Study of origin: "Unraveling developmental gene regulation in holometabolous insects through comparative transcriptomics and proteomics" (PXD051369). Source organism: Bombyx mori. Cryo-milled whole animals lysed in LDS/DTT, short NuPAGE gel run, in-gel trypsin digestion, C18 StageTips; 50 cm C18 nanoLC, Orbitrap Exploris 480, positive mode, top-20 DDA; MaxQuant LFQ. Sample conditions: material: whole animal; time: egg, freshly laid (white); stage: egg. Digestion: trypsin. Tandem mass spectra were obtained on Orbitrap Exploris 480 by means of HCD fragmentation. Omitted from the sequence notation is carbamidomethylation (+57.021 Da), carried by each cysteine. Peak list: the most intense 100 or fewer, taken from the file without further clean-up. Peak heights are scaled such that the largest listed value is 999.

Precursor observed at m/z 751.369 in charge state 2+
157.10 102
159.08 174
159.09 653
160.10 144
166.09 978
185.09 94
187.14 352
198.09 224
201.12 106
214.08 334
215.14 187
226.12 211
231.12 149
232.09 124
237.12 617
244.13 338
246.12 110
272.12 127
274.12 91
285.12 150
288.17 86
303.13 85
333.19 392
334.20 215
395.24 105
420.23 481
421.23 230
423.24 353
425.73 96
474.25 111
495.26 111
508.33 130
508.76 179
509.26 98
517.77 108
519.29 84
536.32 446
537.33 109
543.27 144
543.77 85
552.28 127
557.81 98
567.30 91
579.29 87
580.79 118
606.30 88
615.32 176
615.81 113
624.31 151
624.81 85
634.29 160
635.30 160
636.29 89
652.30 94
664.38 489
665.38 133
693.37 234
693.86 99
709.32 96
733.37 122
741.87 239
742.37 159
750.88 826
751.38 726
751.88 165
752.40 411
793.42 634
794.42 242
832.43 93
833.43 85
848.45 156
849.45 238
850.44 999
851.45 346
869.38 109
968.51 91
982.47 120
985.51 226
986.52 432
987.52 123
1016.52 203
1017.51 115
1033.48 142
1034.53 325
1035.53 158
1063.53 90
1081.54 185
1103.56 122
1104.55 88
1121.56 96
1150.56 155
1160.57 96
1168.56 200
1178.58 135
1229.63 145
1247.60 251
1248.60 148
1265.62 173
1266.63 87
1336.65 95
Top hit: TLAHLQEGPSSGSAF
Confidence in the match: high
PTMs: none
Theoretical neutral mass: 1500.7209 Da
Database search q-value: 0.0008
Order not fixed by the main ion series: T1-L2, A3-H4
Annotation:
mz,ion
166.09,y(1)
237.12,y(2)
652.30,y(7)
709.32,y(8)
215.14,b(2)
423.24,b(4)
536.32,b(5)
664.38,b(6)
793.42,b(7)
850.44,b(8)
425.73,b(8)(2+)
474.25,b(9)(2+)
1034.53,b(10)
517.77,b(10)(2+)
1121.56,b(11)
1178.58,b(12)
1265.62,b(13)
1336.65,b(14)
634.29,y(7)-18
635.30,y(13)-18(2+)
832.43,b(8)-18
1016.52,b(10)-18
508.76,b(10)-18(2+)
1103.56,b(11)-18
552.28,b(11)-18(2+)
1160.57,b(12)-18
580.79,b(12)-18(2+)
1247.60,b(13)-18
624.31,b(13)-18(2+)
187.14,a(2)
395.24,a(4)
508.33,a(5)
157.10,internal PS-28
159.08,internal SA
185.09,internal PS
214.08,internal SSG-18
232.09,internal SSG
272.12,internal PSS
303.13,internal SGSA
509.26,b(10)-18(2+) 13C
537.33,b(5) 13C
624.81,b(13)-18(2+) 13C
665.38,b(6) 13C
794.42,b(7) 13C
851.45,b(8) 13C
1017.51,b(10)-18 13C
1035.53,b(10) 13C
1248.60,b(13)-18 13C
1266.63,b(13) 13C